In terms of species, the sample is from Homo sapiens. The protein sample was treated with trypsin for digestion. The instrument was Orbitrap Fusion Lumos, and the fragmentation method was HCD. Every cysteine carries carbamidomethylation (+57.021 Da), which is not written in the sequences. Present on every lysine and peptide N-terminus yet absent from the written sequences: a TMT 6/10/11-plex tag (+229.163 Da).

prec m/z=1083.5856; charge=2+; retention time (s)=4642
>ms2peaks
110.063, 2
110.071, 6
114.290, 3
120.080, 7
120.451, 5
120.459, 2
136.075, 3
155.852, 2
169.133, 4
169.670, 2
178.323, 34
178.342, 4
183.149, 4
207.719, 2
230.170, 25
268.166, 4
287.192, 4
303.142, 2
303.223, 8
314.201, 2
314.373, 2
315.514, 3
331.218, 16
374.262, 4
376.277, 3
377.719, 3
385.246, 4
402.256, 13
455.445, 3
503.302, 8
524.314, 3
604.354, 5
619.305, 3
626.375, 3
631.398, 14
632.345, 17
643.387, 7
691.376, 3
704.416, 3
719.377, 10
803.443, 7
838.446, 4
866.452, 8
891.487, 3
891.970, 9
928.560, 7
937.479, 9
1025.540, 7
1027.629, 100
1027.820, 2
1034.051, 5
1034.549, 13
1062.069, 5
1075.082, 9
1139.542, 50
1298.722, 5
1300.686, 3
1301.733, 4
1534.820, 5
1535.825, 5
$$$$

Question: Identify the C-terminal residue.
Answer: Residue: valine (V).

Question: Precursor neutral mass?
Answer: 2165.157 Da = 2 × (m/z − 1.00728).

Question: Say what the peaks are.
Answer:
120.08 → immonium F
136.08 → immonium Y
230.17 → tag ion
268.17 → internal PVA
303.22 → a1+
331.22 → b1+
374.26 → a2+
385.25 → y4+
402.26 → b2+
503.30 → b3+
524.31 → y5-NH3+
604.35 → a4+
632.35 → b4+
704.42 → y6+
719.38 → b5+
838.45 → a6+
866.45 → b6+
937.48 → b7+
1027.63 → y9+
1075.08 → precursor-NH3++
1139.54 → b9+
1534.82 → y14+
1535.83 → y14+ isotope

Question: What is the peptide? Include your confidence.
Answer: TATESFASDPILYRPVAV
Assignment confidence: 0.99
Close rivals: -

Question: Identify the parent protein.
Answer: Pyruvate kinase PKM (PKM, P14618), residues 93 to 110.

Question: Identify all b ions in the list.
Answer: b1, b2, b3, b4, b5, b6, b7 and b9.

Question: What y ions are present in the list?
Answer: y4, y6, y9 and y14.